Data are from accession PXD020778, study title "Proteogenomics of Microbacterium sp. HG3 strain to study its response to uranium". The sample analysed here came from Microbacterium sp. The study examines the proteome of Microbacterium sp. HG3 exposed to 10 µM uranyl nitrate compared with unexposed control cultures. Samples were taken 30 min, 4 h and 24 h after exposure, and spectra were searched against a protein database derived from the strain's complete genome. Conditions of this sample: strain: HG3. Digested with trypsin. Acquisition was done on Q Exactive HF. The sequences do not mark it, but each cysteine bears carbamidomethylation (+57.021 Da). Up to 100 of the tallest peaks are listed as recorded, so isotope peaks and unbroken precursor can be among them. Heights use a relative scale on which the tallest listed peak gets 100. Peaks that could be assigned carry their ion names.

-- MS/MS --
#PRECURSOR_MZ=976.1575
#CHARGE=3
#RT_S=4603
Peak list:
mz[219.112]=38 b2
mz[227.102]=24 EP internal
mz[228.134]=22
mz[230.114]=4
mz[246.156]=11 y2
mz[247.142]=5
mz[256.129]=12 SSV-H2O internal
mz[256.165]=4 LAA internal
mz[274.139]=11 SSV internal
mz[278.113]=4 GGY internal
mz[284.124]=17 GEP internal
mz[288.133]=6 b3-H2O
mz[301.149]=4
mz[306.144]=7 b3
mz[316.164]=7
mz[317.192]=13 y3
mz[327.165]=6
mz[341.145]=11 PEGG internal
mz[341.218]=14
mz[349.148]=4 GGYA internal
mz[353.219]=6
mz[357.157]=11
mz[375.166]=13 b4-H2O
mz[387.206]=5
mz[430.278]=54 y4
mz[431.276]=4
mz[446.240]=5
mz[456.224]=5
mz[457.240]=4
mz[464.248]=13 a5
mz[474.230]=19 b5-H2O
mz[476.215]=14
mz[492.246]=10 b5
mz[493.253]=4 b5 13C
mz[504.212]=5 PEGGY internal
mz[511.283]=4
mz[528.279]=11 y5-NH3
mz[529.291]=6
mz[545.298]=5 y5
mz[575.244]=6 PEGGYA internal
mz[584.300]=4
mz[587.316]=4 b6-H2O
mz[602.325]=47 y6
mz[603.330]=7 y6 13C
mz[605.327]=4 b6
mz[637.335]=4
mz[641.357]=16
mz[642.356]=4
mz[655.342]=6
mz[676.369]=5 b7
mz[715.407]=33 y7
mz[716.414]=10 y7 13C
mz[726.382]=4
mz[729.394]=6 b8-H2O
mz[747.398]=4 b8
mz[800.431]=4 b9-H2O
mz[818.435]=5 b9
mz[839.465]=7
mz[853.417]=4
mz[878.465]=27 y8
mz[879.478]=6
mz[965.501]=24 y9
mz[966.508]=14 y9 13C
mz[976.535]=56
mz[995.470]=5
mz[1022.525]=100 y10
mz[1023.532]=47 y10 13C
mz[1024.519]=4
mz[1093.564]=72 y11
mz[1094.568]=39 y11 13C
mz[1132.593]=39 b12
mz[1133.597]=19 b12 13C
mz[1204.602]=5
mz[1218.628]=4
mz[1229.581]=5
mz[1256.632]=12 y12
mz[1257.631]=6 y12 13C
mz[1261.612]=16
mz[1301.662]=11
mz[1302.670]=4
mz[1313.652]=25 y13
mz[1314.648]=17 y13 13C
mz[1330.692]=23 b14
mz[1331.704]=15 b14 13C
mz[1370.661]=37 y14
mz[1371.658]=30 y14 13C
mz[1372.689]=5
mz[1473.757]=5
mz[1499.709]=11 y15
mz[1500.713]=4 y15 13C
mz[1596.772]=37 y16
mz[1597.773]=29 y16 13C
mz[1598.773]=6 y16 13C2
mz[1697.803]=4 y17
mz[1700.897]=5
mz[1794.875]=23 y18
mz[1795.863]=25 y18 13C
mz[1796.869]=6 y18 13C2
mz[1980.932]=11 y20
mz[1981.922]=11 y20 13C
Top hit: FASSVLAAAKGEPTPEGGYAGSYIGDLAAR
Confidence: 99%
Other candidates: nothing close
Formula: C130H200N34O43
Mass error: -0.1 ppm
Share of listed intensity explained: 79%
Bond coverage: 25 of 29
Measured neutral mass: 2925.451 Da